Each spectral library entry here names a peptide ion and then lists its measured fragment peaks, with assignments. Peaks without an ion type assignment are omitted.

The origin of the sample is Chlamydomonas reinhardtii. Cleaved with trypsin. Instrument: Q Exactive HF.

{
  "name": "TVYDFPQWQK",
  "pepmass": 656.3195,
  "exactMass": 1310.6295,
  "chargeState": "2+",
  "mzs": [120.081, 129.102, 130.086, 136.076, 147.113, 159.092, 173.128, 201.123, 226.119, 258.143, 275.170, 315.142, 378.164, 412.195, 461.251, 523.218, 686.360, 816.402, 833.432, 948.448, 1111.522],
  "intensities": [5, 8, 3, 11, 7, 4, 36, 10, 9, 6, 3, 4, 3, 7, 28, 6, 100, 18, 41, 24, 65],
  "ann": ["imm F", "y1-H2O", "y1-NH3", "imm Y", "y1", "imm W", "a2", "b2", "PQ internal", "y2-NH3", "y2", "QW internal", "VYD internal", "PQW internal", "y3", "YDFP internal", "y5", "y6-NH3", "y6", "y7", "y8"]
}
Confidence: 0.99

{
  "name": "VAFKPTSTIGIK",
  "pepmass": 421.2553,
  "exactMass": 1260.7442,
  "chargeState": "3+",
  "mzs": [120.081, 129.102, 143.118, 147.113, 171.113, 317.218, 387.186, 408.745, 430.298, 531.352, 557.293, 618.380, 719.430, 798.472, 816.481],
  "intensities": [3, 13, 4, 2, 3, 4, 2, 2, 2, 3, 3, 8, 5, 6, 100],
  "ann": ["imm F", "y1-H2O", "a2", "y1", "b2", "y3", "PTST internal", "y8++", "y4", "y5", "PTSTIG internal", "y6", "y7", "y8-H2O", "y8"]
}
Confidence: 0.99

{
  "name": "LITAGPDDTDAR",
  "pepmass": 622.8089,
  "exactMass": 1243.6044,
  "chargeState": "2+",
  "mzs": [173.092, 175.119, 199.180, 227.175, 246.156, 310.213, 343.197, 462.228, 544.188, 577.255, 692.282, 789.335, 829.329, 846.355, 917.394, 1018.442],
  "intensities": [1, 3, 10, 6, 11, 3, 1, 10, 2, 12, 10, 39, 4, 75, 44, 100],
  "ann": ["TA internal", "y1", "a2", "b2", "y2", "b3-H2O", "ITAG internal", "y4", "PDDTD internal", "y5", "y6", "y7", "y8-NH3", "y8", "y9", "y10"]
}
Confidence: 0.99